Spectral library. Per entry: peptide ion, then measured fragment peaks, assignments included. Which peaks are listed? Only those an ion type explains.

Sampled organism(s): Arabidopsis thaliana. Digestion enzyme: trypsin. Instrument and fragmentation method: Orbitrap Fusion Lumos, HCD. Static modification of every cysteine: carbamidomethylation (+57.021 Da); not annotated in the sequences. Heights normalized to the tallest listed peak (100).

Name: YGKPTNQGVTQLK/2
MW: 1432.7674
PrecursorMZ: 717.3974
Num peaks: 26
129.103 100 y1-H2O
130.087 7 y1-NH3
136.076 22 immonium Y
147.113 12 y1
171.114 4 PT-CO internal
186.124 46 GK internal
199.109 3 PT internal
230.114 6 TQ internal
260.198 9 y2
313.152 3 PTN internal
349.189 6 b3
371.232 3 y3-NH3
388.256 3 y3
441.209 5 PTNQ internal
489.304 15 y4
498.234 3 PTNQG internal
543.303 9 y10++
597.302 6 PTNQGV internal
607.352 5 y11++
645.402 11 y6
756.430 4 y7-NH3
887.494 7 y8
988.555 8 y9
1067.598 5 y10-H2O
1085.598 56 y10
1174.586 3 b11
Assignment confidence: 90%